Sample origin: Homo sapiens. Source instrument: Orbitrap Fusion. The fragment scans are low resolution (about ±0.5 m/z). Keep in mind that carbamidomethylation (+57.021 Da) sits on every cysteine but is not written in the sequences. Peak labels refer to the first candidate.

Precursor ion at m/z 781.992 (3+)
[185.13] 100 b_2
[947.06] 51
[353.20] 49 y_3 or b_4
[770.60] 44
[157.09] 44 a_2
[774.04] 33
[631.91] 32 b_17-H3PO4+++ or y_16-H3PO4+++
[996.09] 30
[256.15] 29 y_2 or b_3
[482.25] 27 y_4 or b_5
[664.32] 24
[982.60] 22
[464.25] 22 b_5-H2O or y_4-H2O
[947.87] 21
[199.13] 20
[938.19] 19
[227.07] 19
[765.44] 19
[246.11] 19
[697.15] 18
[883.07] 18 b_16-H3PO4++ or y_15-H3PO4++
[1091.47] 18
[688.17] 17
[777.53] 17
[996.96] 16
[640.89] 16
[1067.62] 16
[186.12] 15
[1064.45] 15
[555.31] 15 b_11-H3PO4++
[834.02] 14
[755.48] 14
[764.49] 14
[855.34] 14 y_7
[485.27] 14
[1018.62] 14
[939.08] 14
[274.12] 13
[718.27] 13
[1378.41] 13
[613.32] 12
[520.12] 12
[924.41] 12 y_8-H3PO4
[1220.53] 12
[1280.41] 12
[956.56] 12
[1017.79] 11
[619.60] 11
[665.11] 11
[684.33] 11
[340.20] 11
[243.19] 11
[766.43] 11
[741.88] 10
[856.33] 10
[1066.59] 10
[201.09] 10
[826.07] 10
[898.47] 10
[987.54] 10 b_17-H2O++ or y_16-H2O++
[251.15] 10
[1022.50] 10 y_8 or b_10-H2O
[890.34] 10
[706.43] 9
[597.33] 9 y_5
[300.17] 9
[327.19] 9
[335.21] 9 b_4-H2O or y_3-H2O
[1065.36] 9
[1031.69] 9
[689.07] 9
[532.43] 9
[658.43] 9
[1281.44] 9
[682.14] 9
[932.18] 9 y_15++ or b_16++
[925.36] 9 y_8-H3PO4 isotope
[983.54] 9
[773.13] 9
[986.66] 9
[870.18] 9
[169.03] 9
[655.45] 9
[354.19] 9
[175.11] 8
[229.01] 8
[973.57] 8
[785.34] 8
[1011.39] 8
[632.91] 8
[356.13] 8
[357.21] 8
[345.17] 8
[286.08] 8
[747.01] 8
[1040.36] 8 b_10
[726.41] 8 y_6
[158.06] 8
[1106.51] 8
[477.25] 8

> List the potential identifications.
IAAPELHK[Label:13C(6)15N(2)]GDS[Phospho]DS[Phospho]EEDEPTK[Label:13C(6)15N(2)]
Conf.: 99%

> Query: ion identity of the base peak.
The ion b_2 gives the peak at m/z 185.13; it corresponds to the first 2 residues (IA), charge 1+.

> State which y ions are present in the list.
y5, y6 and y7.

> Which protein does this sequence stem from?
Proline-rich protein PRCC (PRCC, Q92733), residues 147 to 166.